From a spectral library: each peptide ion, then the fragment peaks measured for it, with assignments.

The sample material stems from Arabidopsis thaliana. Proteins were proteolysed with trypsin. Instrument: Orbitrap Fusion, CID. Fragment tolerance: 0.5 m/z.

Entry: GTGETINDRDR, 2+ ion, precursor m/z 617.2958
[175.12,5] y1
[216.21,7] b3
[272.09,13] y2-H2O
[289.97,5]
[360.20,4]
[368.11,8]
[386.21,20]
[394.57,4]
[402.16,5]
[428.23,58] y3-H2O or b5-H2O
[436.56,5]
[444.90,7]
[445.20,53] y7++
[446.15,37]
[447.16,10]
[467.33,26]
[484.20,5]
[485.35,63]
[502.93,7]
[503.71,5]
[520.80,5]
[523.27,5]
[538.18,6]
[538.53,5]
[541.11,5]
[544.30,8] y4-NH3
[551.54,5]
[560.02,5]
[560.58,7]
[564.29,58]
[564.80,100]
[565.47,5]
[569.27,8]
[577.79,46]
[585.63,5]
[586.17,6]
[586.69,5]
[588.99,5]
[591.54,5]
[595.09,13]
[595.47,21]
[596.77,5]
[598.80,16]
[599.32,36]
[599.80,35]
[600.37,37]
[607.63,5]
[608.27,81] parent-H2O++
[608.77,44]
[609.25,11]
[658.28,24] y5-NH3
[753.29,9]
[770.30,9] b8-H2O
[771.34,17] b8-NH3 or y6-NH3
[788.40,20] y6
[872.38,11] y7-NH3
[872.85,4]
[962.39,6]
[1041.67,4]
[1059.48,61] b10
[1060.05,6]
[1060.45,14]
[1060.80,9]
[1077.54,7]
Assignment confidence: 0.99

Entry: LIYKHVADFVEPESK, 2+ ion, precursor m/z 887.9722
[460.27,22] y4
[629.24,29]
[637.35,19] b5-H2O
[694.12,19]
[754.39,30] b6
[763.59,26]
[765.69,22]
[773.31,19]
[773.65,19]
[774.48,36]
[774.92,26] y13++
[795.29,20]
[811.66,27]
[812.10,38]
[819.46,26]
[822.28,23]
[829.82,20]
[830.18,26]
[830.75,75]
[831.24,32]
[831.72,26]
[834.72,98]
[835.39,100] y7
[836.28,19] y7 13C
[837.18,20]
[845.70,21]
[847.87,23]
[848.25,20]
[850.06,55]
[850.58,22]
[851.08,25]
[853.16,54]
[856.37,38]
[856.78,20]
[857.20,19]
[860.18,21]
[860.51,33]
[861.50,31]
[865.80,25]
[866.57,20]
[867.34,22]
[869.30,42]
[869.89,89]
[870.47,23]
[870.92,34]
[876.54,26]
[877.98,37]
[878.41,27]
[878.84,51] parent-H2O++
[879.40,33]
[930.47,20]
[951.21,32]
[978.50,23]
[1008.80,30]
[1021.72,33] y9
[1058.50,71]
[1058.96,39]
[1120.62,30] y10
[1186.65,29] b10
[1257.41,43] y11
[1257.82,21]
[1315.80,47] b11
[1316.61,30] b11 13C
[1343.61,22]
Assignment confidence: 0.99

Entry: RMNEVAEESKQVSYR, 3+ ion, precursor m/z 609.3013
[220.97,4]
[266.91,14]
[280.98,7]
[355.06,100]
[390.68,4]
[425.08,16] y3
[425.68,6]
[434.24,21] y7++
[434.68,5]
[476.20,4]
[494.78,4]
[495.80,4]
[502.11,5]
[503.42,5]
[524.32,18] y4
[531.25,9] b4
[531.92,4]
[537.22,4]
[552.69,14]
[553.16,5]
[556.74,4]
[557.45,7]
[557.80,6]
[573.83,5]
[574.70,4]
[577.35,4]
[577.91,4]
[582.91,4]
[585.43,4]
[587.34,4]
[588.12,4]
[589.29,4]
[590.62,8]
[591.15,13]
[591.55,5]
[591.93,14]
[593.03,10]
[593.49,5]
[597.28,4]
[597.60,5]
[599.72,23]
[600.17,14]
[600.75,20]
[601.43,6]
[603.26,6]
[603.59,10] parent-H2O+++
[604.00,5]
[630.25,10] b5
[642.88,4]
[643.26,7]
[652.22,42] y5
[653.30,17] y5 13C
[701.32,15] b6 or b12++
[701.74,5]
[702.35,6]
[780.43,6] y6
[830.43,13] b7
[831.42,5] b7 13C
[867.54,5] y7
[868.47,8]
[884.38,4]
[959.49,16] b8
[960.51,13]
[1046.40,5] b9
Assignment confidence: 0.99

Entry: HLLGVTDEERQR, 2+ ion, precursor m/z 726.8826
[251.21,10] b2
[346.26,16] b3-H2O
[545.28,16]
[572.88,11]
[581.90,11]
[588.20,14] y4
[592.26,26]
[592.75,13]
[595.70,10]
[601.66,12]
[602.06,18] y10++
[602.38,16]
[608.94,11]
[612.23,18]
[612.93,71]
[622.62,11]
[630.14,12]
[631.33,14]
[643.19,12]
[654.05,16]
[655.87,12]
[658.21,26]
[659.03,20]
[659.40,19]
[659.78,10]
[662.75,22]
[663.15,25]
[669.23,12]
[669.57,13]
[670.08,29]
[673.07,18]
[673.90,10]
[674.27,17]
[675.38,14]
[676.01,17]
[686.16,10]
[688.61,18]
[689.28,14]
[690.30,11]
[690.78,13]
[691.69,16]
[692.02,23]
[694.98,11]
[695.68,27]
[696.84,10]
[700.24,15]
[707.77,10]
[708.77,100]
[709.38,20]
[709.79,25]
[710.31,12]
[711.73,17]
[714.89,11]
[715.30,10]
[715.80,12]
[717.28,32] y5
[717.78,61] parent-H2O++
[718.08,41]
[718.40,46]
[736.44,18] b7
[768.38,12]
[832.36,11] y6
[917.41,13]
[1089.43,11] y9
Assignment confidence: 0.99

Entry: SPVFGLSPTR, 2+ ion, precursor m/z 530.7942
[185.08,6] b2
[219.06,6]
[284.11,23] b3
[373.22,24] y3
[403.30,20] a4
[413.12,8] b4-H2O
[416.96,88]
[431.23,33] b4
[438.77,6] y8++
[456.21,7]
[459.32,9]
[460.28,59] y4
[461.29,6] y4 13C
[472.59,8]
[474.18,8]
[487.26,20] y9++
[488.02,9]
[488.34,12]
[489.06,12]
[490.31,7]
[494.64,7]
[495.18,17]
[495.67,9]
[496.30,12]
[500.40,9]
[502.50,9]
[504.65,68]
[505.27,9]
[508.74,6]
[509.95,10]
[510.47,7]
[511.95,20]
[512.39,11]
[513.06,72]
[514.13,19]
[515.75,7]
[516.24,6]
[518.07,8]
[518.49,8]
[518.98,19]
[519.64,6]
[520.77,14]
[521.25,16]
[521.66,27]
[521.99,28] parent-H2O++
[522.34,23]
[573.24,29] y5
[583.33,10] b6-H2O
[601.30,27] b6
[602.17,6] b6 13C
[606.43,6]
[610.52,7]
[630.43,100] y6
[631.52,25] y6 13C
[672.35,6]
[681.39,11]
[682.98,6]
[688.28,9] b7
[689.78,6]
[709.82,10]
[738.80,7]
[777.44,72] y7
[778.39,19] y7 13C
[876.49,12] y8
Assignment confidence: 0.99